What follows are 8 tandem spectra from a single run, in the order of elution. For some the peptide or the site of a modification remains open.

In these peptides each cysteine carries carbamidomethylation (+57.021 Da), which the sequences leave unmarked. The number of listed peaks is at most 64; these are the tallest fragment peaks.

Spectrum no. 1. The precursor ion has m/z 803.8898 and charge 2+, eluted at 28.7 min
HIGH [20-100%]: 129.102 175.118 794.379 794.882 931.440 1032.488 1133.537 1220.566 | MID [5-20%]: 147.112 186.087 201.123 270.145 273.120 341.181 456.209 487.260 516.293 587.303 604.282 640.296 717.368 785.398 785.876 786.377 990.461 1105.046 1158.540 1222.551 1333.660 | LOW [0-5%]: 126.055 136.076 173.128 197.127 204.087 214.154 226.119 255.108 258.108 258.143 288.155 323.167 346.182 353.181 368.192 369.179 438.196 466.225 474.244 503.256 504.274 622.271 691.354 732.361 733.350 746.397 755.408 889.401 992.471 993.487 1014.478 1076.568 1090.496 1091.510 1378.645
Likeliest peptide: QGSLSTTPTQMQGNR with an M+1 precursor 99%
Molecular formula: C63H108N22O25S
Theoretical neutral mass: 1604.7577 Da
Bond coverage: 9 of 14
Assignments: y1 at 175.118, y3 at 346.182, y4 at 474.244, y8 at 931.440, y8++ at 466.225, y9 at 1032.488, y10 at 1133.537, y11 at 1220.566, y12 at 1333.660, b2 at 186.087, b3 at 273.120, y9-H2O at 1014.478, b3-H2O at 255.108, b4-H2O at 368.192, b4-NH3 at 369.179, b5-NH3 at 456.209, prec-H2O++ at 794.379, internal SL-CO at 173.128, internal SL at 201.123, internal GSL at 258.143, internal SLS-H2O at 270.145, internal SLS at 288.155, prec-H2O++ 13C at 794.882

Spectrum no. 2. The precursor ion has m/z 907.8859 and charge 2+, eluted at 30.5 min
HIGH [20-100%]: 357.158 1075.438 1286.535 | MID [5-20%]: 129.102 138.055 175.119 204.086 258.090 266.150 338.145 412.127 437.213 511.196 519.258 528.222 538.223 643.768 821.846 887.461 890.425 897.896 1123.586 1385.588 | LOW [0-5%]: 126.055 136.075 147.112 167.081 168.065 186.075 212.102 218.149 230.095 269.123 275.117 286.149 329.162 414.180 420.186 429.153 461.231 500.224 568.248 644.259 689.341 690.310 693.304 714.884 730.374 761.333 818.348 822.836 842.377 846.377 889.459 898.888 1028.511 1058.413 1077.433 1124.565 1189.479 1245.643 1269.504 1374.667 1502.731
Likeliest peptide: GNPCVPNPCGPNSQCR with an M+1 precursor 99%
Molecular formula: C70H112N26O25S3
Theoretical neutral mass: 1812.7454 Da
Bond coverage: 9 of 15
Assignments: y1 at 175.119, y6 at 761.333, y7 at 818.348, y9 at 1075.438, y9++ at 538.223, y10 at 1189.479, y11 at 1286.535, y11++ at 643.768, y12 at 1385.588, y12++ at 693.304, y14++ at 821.846, b3 at 269.123, b4 at 429.153, b5 at 528.222, y9-NH3 at 1058.413, y11-NH3 at 1269.504, b4-NH3 at 412.127, b5-NH3 at 511.196, a5 at 500.224, internal NP at 212.102, internal PC-CO at 230.095, internal PC at 258.090, internal PCV at 357.158

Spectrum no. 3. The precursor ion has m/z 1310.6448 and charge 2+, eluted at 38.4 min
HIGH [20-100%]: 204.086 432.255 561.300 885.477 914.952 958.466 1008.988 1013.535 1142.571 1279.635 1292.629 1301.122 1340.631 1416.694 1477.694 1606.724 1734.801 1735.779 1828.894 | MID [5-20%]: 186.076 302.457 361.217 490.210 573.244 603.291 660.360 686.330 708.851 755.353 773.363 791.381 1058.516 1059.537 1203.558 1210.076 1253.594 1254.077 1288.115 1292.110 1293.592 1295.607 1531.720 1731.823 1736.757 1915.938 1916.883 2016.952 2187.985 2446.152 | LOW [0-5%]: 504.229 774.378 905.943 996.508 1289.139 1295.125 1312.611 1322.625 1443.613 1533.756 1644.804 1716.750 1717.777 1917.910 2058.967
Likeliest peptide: ISSSEVTSPSLDHHEQPQVEASVR with an M+1 precursor 99%
Molecular formula: C109H175N33O42
Theoretical neutral mass: 2618.2572 Da
Bond coverage: 18 of 23
Assignments: y3 at 361.217, y4 at 432.255, y5 at 561.300, y6 at 660.360, y8 at 885.477, y9 at 1013.535, y10 at 1142.571, y11 at 1279.635, y12 at 1416.694, y12++ at 708.851, y13 at 1531.720, y14 at 1644.804, y15 at 1731.823, y16 at 1828.894, y16++ at 914.952, y17 at 1915.938, y17++ at 958.466, y18 at 2016.952, y18++ at 1008.988, y19++ at 1058.516, y22++ at 1210.076, y23++ at 1253.594, b5 at 504.229, b6 at 603.291, b8 at 791.381, b12 at 1203.558, b13 at 1340.631, b14 at 1477.694, b15 at 1606.724, b16 at 1734.801, b19 at 2058.967, b20 at 2187.985, y9-NH3 at 996.508, y16-H2O++ at 905.943, b7-H2O at 686.330, b8-H2O at 773.363, b13-H2O at 1322.625, b16-H2O at 1716.750, b16-NH3 at 1717.777, prec-H2O++ at 1301.122

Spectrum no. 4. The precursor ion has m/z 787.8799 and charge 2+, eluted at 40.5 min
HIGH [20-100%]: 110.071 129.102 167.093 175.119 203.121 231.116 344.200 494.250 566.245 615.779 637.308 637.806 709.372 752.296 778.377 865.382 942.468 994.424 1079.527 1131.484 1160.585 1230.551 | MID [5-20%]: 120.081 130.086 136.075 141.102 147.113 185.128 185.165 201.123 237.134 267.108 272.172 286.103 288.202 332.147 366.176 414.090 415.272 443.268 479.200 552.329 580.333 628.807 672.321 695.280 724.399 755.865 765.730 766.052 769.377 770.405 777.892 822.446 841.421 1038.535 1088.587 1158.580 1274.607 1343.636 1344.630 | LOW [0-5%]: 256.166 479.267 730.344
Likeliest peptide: MVLVHELGSEGCSR with an M+1 precursor 99%
Molecular formula: C64H108N20O22S2
Theoretical neutral mass: 1572.7388 Da
Bond coverage: 9 of 13
Assignments: y1 at 175.119, y4 at 479.200, y6 at 695.280, y7 at 752.296, y8 at 865.382, y9 at 994.424, y10 at 1131.484, y10++ at 566.245, y11 at 1230.551, y11++ at 615.779, y12 at 1343.636, y12++ at 672.321, b2 at 231.116, b3 at 344.200, b4 at 443.268, b6 at 709.372, b7 at 822.446, a2 at 203.121, a4 at 415.272, prec-H2O++ at 778.377, internal VH at 237.134, internal HE at 267.108, internal VHE at 366.176, imm. H at 110.071, y12 13C at 1344.630

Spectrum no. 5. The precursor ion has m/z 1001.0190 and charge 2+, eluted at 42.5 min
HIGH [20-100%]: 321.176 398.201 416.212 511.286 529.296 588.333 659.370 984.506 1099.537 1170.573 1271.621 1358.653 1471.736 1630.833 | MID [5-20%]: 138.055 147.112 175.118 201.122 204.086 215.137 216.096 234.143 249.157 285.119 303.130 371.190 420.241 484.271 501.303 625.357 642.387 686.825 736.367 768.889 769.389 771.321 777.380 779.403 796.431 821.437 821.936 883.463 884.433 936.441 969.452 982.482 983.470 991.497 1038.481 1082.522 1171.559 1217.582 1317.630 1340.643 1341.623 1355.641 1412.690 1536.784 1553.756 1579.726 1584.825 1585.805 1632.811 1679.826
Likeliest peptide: ISNTLISTADTSHAPAVSSK with an M+1 precursor 99%
Molecular formula: C84H142N24O32
Theoretical neutral mass: 1999.0222 Da
Bond coverage: 16 of 19
Assignments: y1 at 147.112, y2 at 234.143, y3 at 321.176, y4 at 420.241, y6 at 588.333, y7 at 659.370, y8 at 796.431, y9 at 883.463, y10 at 984.506, y11 at 1099.537, y12 at 1170.573, y13 at 1271.621, y14 at 1358.653, y15 at 1471.736, y15++ at 736.367, y16 at 1584.825, b2 at 201.122, b4 at 416.212, b5 at 529.296, b6 at 642.387, b14 at 1412.690, y8-NH3 at 779.403, y14-H2O at 1340.643, y14-NH3 at 1341.623, b4-H2O at 398.201, b5-H2O at 511.286, b6-NH3 at 625.357, a5 at 501.303, internal TL at 215.137, internal NT at 216.096, internal SNT-H2O at 285.119, internal SNT at 303.130

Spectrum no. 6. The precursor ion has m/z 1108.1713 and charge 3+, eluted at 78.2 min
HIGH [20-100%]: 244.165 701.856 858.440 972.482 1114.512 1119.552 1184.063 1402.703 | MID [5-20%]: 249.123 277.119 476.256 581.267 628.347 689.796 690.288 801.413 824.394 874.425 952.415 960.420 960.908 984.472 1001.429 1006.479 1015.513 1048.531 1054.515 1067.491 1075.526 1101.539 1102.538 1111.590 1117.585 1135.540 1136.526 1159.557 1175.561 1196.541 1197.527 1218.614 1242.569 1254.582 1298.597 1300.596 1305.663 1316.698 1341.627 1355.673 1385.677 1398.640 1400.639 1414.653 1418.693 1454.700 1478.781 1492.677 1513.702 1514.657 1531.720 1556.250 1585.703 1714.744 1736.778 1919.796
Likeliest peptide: FEGTTNDVHIWNDM(+15.99)NEPSVFNGPEVTMPK with an M+1 precursor 98%
Molecular formula: C145H213N37O49S2
Theoretical neutral mass: 3320.4754 Da
Bond coverage: 15 of 28
Assignments: y2 at 244.165, y4 at 476.256, y7 at 801.413, y8 at 858.440, y9 at 972.482, y10 at 1119.552, y11 at 1218.614, y12 at 1305.663, y13 at 1402.703, y13++ at 701.856, y14 at 1531.720, b2 at 277.119, b9 at 1001.429, b10 at 1114.512, b11 at 1300.596, b12 at 1414.653, b16 at 1919.796, y10-H2O at 1101.539, y10-NH3 at 1102.538, y13-NH3 at 1385.677, y27-NH3++ at 1514.657, a2 at 249.123

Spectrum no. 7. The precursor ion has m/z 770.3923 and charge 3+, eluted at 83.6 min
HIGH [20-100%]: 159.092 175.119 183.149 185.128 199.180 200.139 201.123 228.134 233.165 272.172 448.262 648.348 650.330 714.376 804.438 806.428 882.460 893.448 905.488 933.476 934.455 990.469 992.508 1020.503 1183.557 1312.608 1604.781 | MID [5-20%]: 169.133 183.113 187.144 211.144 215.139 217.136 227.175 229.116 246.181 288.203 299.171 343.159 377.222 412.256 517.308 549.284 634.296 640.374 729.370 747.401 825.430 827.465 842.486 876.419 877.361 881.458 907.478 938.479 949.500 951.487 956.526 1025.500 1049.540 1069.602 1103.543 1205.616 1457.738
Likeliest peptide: ILQQTDSLEM(+15.99)DLTGVMTLQR with an M+1 precursor 85%
Molecular formula: C96H166N26O35S2
Theoretical neutral mass: 2307.1450 Da
Bond coverage: 6 of 19
Assignments: y1 at 175.119, y4 at 517.308, y5 at 648.348, y7 at 804.438, y8 at 905.488, b2 at 227.175, b8-NH3 at 882.460, a2 at 199.180

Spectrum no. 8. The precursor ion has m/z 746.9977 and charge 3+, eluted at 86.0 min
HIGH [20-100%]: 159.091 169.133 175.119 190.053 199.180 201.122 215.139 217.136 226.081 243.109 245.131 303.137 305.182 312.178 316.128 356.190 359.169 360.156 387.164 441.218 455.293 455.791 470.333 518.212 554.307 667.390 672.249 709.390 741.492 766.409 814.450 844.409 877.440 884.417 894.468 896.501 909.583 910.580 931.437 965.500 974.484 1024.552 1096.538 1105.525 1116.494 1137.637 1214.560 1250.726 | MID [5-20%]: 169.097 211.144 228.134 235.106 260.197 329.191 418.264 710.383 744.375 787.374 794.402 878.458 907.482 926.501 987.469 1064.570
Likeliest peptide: NDTYGWTWPWSGGGGTWPGR with an M+1 precursor 80%
Assignments: y1 at 175.119, y3 at 329.191, y8 at 787.374, y9 at 844.409, y10 at 931.437, y12 at 1214.560, imm. W at 159.091

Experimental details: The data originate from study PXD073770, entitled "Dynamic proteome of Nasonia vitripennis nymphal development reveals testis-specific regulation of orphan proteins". The sample comes from Nasonia vitripennis. The digest was prepared with trypsin. Spectra from Q Exactive HF.